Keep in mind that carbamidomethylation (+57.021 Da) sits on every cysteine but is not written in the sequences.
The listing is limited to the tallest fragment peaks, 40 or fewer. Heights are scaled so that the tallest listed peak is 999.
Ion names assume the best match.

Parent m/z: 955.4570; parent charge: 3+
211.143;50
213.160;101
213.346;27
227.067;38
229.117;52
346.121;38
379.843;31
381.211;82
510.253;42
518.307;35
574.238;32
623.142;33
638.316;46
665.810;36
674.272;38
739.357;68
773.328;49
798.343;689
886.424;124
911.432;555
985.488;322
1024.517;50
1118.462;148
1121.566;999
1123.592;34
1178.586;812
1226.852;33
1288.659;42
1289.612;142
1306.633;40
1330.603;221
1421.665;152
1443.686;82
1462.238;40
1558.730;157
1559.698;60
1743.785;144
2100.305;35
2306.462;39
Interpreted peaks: 381.211 y3; 510.253 y4; 638.316 y5; 798.343 y6; 911.432 y7; 1024.517 y8; 1121.566 y9; 1178.586 y10; 1306.633 y11; 1421.665 y12; 213.160 b2; 739.357 b7; 886.424 b8; 985.488 b9; 1330.603 b12; 665.810 b12^2+; 1443.686 b13; 1558.730 b14; 1743.785 b16; 1288.659 y11-H2O; 1289.612 y11-NH3; 211.143 int PI; 229.117 int DL; 346.121 int TED
Candidates:
1. IVGCTAHFVTEDLDQGPIICQESFK: 99%
Modified residues: only the fixed ones
Elemental formula: C125H194N32O41S2
Monoisotopic mass: 2863.3521 Da
Mass error: -1.0 ppm
Explained intensity: 88%
Bonds covered: 15 of 24
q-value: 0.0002
Protein: Formyltetrahydrofolate deformylase (purU, A0A060HHR1)
Protein positions: 226-250
Taxon: Nitrososphaera viennensis
Observed mass: 2863.349 Da
Order taken from the database: I1-V2, G3-H7, T10-D12, S23-K25

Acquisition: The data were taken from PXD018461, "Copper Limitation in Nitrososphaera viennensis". In terms of species, the sample is from Nitrososphaera viennensis EN76. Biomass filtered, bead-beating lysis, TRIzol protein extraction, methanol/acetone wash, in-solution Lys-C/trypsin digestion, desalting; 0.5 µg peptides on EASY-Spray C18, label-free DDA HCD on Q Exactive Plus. Recorded for this sample: strain: EN76; material: cells; treatment: copper limitation (TETA chelator); time: 13 days; extract: TRIzol protein extract. enzyme=trypsin. Acquisition instrument: Q Exactive Plus. Charge deconvolution was applied to those fragments whose charge was readable.